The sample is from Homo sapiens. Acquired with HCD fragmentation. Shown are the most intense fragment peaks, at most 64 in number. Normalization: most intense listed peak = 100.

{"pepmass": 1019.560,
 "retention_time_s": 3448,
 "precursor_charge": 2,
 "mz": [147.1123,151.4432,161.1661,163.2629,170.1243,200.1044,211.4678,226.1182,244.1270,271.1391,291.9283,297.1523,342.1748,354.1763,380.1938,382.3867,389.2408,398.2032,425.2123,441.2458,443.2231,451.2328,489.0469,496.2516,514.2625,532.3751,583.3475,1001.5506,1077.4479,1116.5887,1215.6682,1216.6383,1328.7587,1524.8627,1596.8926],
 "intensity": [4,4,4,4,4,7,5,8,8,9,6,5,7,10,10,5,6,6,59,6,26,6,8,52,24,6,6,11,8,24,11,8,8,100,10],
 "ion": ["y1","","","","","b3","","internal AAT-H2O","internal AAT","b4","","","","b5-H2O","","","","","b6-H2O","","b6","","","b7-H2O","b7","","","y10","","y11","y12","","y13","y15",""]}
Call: AGAATAAPVLVDGDLNLGSVVK
Est. probability: 90%
PTMs: none
Elemental formula: C89H152N24O30
Monoisotopic mass: 2037.1106 Da
Share of listed intensity explained: 75%
Backbone bonds with an ion: 9 of 21
Species: Homo sapiens
Neutral mass: 2037.105 Da
Order not shown by the fragments: A1-A3, T5-A6, P8-V9, G13-V21